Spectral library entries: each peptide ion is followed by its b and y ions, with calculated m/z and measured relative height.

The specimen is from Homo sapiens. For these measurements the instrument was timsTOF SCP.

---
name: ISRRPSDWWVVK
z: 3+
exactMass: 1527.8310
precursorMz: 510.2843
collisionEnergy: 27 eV
Mz: [257.166,345.250,406.722,499.762,513.326,592.802,642.336,691.870,717.408,998.517]
rel_int: [483,410,571,406,310,475,1000,406,249,218]
assignment: ["b4++","y3+","b7++","b8++","b4+","b9++","b10++","b11++","y5+","b8+"]

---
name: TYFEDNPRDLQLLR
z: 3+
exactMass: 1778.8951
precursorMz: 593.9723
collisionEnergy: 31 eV
Mz: [265.118,505.809,529.346,562.830,620.344,642.430,684.865,758.399]
rel_int: [412,878,426,635,764,716,1000,561]
assignment: ["b2+","y8++","y4+","y9++","y10++","y5+","y11++","y12++"]

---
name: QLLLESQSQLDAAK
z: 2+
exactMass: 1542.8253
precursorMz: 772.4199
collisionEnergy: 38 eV
Mz: [242.150,289.187,355.234,404.214,468.318,517.298,597.361,645.357,684.393,732.389,812.451,860.447,947.479,1076.522,1140.626,1189.606,1302.690]
rel_int: [1000,823,384,44,374,409,566,428,512,754,330,301,305,689,54,217,305]
assignment: ["b2+","y3+","b3+","y4+","b4+","y5+","b5+","y6+","b6+","y7+","b7+","y8+","y9+","y10+","b10+","y11+","y12+"]

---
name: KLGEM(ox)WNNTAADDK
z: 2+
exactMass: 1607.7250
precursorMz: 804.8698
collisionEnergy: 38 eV
Mz: [262.140,377.167,448.204,519.241,734.332,989.451,1034.454,1090.499,1161.536]
rel_int: [667,694,928,883,297,739,1000,703,81]
assignment: ["y2+","y3+","y4+","y5+","y7+","b8+","y9+","b9+","b10+"]

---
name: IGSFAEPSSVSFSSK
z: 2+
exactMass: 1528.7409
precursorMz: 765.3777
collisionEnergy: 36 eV
Mz: [258.145,321.177,555.277,605.293,741.378,789.378,828.410,925.463,1054.505,1125.542,1296.611]
rel_int: [971,1000,664,779,490,567,183,461,481,96,789]
assignment: ["b3+","y3+","y5+","b6+","y7+","b8+","y8+","y9+","y10+","y11+","b13+"]

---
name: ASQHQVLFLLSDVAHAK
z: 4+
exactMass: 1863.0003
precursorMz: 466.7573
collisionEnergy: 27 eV
Mz: [355.209,426.246,552.253,569.324,607.351,651.321,727.373,764.405,840.457]
rel_int: [705,968,663,926,1000,642,905,347,537]
assignment: ["y3+","y4+","b5+","b10++","y11++","b6+","y7+","b7+","y8+"]

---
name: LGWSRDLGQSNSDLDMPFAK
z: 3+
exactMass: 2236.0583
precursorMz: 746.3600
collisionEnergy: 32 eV
Mz: [357.192,443.233,462.271,507.262,593.312,600.325,651.315,708.339,715.352,819.377]
rel_int: [409,58,312,922,416,688,1000,175,688,422]
assignment: ["b3+","b8++","y4+","b9++","y5+","b5+","b12++","y6+","b6+","y15++"]